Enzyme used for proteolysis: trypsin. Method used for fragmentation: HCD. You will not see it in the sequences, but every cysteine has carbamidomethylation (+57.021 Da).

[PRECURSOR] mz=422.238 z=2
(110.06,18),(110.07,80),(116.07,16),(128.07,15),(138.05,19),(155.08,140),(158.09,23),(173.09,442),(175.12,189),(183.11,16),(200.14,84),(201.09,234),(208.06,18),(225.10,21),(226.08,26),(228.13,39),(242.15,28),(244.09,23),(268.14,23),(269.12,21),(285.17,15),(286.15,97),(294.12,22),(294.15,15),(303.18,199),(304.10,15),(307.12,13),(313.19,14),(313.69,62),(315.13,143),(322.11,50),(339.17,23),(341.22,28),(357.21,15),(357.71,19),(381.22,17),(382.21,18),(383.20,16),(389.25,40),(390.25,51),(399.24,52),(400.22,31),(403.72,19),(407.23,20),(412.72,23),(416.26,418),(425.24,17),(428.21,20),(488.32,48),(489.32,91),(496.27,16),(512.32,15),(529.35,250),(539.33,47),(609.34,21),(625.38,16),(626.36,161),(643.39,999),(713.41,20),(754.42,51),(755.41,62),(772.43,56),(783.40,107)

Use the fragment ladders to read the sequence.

The precursor has m/z 422.238 and charge 2+, which gives a neutral mass of 842.461 Da.

Beginning at water plus a proton (19.018), read the y ions from the C-terminus:
y1 175.12: +156.10 = R
y2 303.18: +128.06 = Q
y3 416.26: +113.08 = L/I
y4 529.35: +113.09 = L/I
y5 643.39: +114.04 = N
y6 772.43: +129.04 = possibly E
Subtracting the last y ion from MH+: 71.04 = A

b ladder from the N-terminus, baseline proton = 1.007:
b2 201.09: +200.08 = tentatively A + E, order unknown
b3 315.13: +114.04 = N
b4 428.21: +113.08 = L/I
Remaining mass between the last b ion and MH+ - H2O: 397.25 = unidentified residues

These steps get as far as A{129.04}NLLQR, leaving the gaps open. L is written for L/I.

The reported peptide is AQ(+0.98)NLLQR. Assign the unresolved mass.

Q(+0.98) accounts for the 129.04 gap (calc. 129.043).
Peptide mass: 842.461 Da (calculated).

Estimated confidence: 0.99
Annotated peaks:
mz,ion
158.09,y_1-NH3
173.09,a_2
175.12,y_1
200.14,int NL-CO
201.09,b_2
228.13,int NL
242.15,int LQ
244.09,int Q(+0.98)N
285.17,y_2-H2O
286.15,y_2-NH3
303.18,y_2
315.13,b_3
341.22,int NLL
399.24,y_3-NH3
400.22,a_4
416.26,y_3
428.21,b_4
512.32,y_4-NH3
529.35,y_4
626.36,y_5-NH3
643.39,y_5
755.41,y_6-NH3
772.43,y_6